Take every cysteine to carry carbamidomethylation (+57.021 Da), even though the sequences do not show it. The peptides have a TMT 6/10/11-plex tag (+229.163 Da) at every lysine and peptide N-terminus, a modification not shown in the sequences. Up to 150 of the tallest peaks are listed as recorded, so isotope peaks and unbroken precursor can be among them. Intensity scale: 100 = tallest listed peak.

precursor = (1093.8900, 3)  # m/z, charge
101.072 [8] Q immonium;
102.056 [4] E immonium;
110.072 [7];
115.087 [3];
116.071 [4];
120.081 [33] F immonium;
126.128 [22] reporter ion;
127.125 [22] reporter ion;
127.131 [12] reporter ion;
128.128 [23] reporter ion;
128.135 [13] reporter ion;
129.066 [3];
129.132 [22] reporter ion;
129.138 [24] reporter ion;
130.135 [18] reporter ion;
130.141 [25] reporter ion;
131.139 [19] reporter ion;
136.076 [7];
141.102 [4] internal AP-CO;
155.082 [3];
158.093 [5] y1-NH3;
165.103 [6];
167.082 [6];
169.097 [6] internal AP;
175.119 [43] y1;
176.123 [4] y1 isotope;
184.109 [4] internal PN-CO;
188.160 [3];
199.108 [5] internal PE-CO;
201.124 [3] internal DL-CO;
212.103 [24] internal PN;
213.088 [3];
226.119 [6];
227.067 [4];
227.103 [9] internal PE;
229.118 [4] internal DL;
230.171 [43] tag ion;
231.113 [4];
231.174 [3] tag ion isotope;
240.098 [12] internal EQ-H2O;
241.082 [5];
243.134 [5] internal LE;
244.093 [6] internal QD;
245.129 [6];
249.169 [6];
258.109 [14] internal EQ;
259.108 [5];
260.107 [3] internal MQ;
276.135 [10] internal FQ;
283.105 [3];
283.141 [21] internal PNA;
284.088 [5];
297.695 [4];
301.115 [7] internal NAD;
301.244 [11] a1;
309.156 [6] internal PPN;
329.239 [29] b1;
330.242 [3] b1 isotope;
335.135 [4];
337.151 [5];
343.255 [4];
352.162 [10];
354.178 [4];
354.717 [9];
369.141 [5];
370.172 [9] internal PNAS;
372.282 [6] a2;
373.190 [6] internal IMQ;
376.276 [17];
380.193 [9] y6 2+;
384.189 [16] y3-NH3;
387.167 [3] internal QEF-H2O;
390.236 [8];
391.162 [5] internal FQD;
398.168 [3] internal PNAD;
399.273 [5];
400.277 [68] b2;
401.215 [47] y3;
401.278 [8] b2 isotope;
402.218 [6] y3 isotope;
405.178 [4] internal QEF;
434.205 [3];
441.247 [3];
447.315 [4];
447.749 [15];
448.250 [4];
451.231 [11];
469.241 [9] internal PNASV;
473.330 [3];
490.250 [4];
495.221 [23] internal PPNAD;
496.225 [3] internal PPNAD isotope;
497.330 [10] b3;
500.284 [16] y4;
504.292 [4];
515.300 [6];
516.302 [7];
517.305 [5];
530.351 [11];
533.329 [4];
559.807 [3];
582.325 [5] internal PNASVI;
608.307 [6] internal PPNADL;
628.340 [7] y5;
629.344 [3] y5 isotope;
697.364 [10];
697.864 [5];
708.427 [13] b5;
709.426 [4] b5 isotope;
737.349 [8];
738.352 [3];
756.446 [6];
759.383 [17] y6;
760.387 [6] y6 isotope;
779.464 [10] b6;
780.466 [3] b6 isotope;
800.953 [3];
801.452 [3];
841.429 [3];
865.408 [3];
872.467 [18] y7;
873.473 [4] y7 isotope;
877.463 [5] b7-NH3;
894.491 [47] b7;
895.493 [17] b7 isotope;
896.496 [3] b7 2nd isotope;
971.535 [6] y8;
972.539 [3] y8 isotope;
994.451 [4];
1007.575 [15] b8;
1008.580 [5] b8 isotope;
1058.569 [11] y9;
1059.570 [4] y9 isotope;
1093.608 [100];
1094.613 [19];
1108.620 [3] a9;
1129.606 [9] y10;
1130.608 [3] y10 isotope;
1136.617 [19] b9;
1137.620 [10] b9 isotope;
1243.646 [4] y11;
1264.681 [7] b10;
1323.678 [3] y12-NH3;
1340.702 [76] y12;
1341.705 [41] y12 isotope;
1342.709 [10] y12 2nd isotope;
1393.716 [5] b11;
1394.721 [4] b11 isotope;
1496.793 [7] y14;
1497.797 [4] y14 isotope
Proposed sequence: VAPPNADLEQEFQDGVPNASVIMQVPER (99%)
Formula: C140[13C]4H228N37[15N]O47S | Calculated monoisotopic mass: 3278.6444 Da | Intensity explained: 74% | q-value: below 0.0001 | Protein: Mitochondrial fission factor (Mff, Q6PCP5) | Residues: 29-56 | Protein's organism: Mus musculus | Precursor neutral mass: 3278.648 Da | Order not fixed by the main ion series: P4-N5, F12-D14, G15-V16, P26-E27

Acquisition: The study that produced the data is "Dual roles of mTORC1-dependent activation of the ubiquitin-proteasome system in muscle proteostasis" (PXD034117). In terms of species, the sample is from Mus musculus. The sample: material: skeletal muscle. Proteolysis: trypsin. Instrument for these spectra: Q Exactive HF.